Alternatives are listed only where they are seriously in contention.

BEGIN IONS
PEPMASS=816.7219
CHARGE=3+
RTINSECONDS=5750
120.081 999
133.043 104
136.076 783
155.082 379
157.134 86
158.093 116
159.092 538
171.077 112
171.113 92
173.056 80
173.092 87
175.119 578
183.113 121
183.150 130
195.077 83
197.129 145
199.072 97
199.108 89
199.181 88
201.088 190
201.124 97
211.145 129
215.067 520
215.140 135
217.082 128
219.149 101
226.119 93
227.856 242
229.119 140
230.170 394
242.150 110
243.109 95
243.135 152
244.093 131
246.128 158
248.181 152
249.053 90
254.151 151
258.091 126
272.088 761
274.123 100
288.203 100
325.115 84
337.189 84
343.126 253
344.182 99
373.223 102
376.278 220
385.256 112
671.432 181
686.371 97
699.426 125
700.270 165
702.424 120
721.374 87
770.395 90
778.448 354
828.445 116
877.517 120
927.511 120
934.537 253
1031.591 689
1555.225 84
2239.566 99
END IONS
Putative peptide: [Acetyl]-GDGAGNWC[Carbamidomethyl]LIESDPGVFTELIR (prob. 90%)
Mods: acetylation on the N-terminus and carbamidomethylation on C8; Chemical formula: C107H162N28O36S; Error: +0.5 ppm; Cleavages seen: 10 of 21; Protein match: Ubiquitin carboxyl-terminal hydrolase (Uch-L5, Q9XZ61); Protein positions: 2-23; Organism: Drosophila melanogaster
What each peak is: 120.081 -> imm F, 133.043 -> imm C(cam), 155.082 -> int. PG, 158.093 -> y(1)-NH3+, 159.092 -> imm W, 173.056 -> int. DG, 175.119 -> y(1)+, 199.072 -> int. ES-H2O, 215.067 -> b(2)+, 215.140 -> int. IE-CO, 217.082 -> int. ES, 243.109 -> int. AGN, 243.135 -> int. IE, 244.093 -> a(3)+, 246.128 -> int. C[Carbamidomethyl]L-CO, 254.151 -> int. PGV, 272.088 -> b(3)+, 274.123 -> int. C[Carbamidomethyl]L, 288.203 -> y(2)+, 325.115 -> b(4)-H2O+, 343.126 -> b(4)+, 344.182 -> int. TEL, 700.270 -> b(7)+, 778.448 -> y(6)+, 877.517 -> y(7)+, 934.537 -> y(8)+, 1031.591 -> y(9)+

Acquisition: The sample comes from Drosophila melanogaster. The sample: extract: iPOND streptavidin pull-down of EdU-labelled nascent chromatin; multiplexed conditions: EdU pulse and thymidine chase replicates. Proteolysis: trypsin. Fragmentation was carried out by HCD.